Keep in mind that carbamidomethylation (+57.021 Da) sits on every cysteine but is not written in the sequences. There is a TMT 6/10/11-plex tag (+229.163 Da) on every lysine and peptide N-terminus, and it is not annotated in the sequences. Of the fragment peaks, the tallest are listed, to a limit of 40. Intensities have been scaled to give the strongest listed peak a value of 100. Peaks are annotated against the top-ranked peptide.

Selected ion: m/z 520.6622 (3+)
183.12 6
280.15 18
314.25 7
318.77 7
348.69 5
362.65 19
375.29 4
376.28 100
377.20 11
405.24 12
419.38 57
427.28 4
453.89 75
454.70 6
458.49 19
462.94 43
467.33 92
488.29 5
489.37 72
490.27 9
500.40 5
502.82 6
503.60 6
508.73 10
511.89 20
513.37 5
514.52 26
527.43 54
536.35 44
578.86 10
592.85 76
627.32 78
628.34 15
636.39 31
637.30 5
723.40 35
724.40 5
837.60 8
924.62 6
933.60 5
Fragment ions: y1 (376.28); y6^2 (467.33); b3 (627.32); b8^2 (592.85); b6-H2O^2 (453.89); y2 (489.37); b7-H2O^2 (527.43); b7^2 (536.35); b6^2 (462.94); y4 (723.40); y3 (636.39); b4^2 or y4^2 (362.65); y6-H2O^2 (458.49); b3 13C (628.34); y1 13C (377.20); y2 13C (490.27); b5 (837.60); b3^2 (314.25); y3^2 (318.77); b6 (924.62); y3 13C (637.30); y6 (933.60)
Proposed peptide: HFLPLSFLK - 99%
Monoisotopic mass: 1558.9641 Da
Mass error: +0.4 ppm
Observed mass: 1558.965 Da

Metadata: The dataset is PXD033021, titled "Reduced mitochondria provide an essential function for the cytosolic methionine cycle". This one is from Paratrimastix pyriformis. The sample: material: cells; tmt channels: differential centrifugation subcellular fractions (LOPIT). Proteolysis was carried out with trypsin. Instrument and fragmentation method: Orbitrap Fusion, CID. Fragment masses are of low resolution, good to about 0.5 m/z.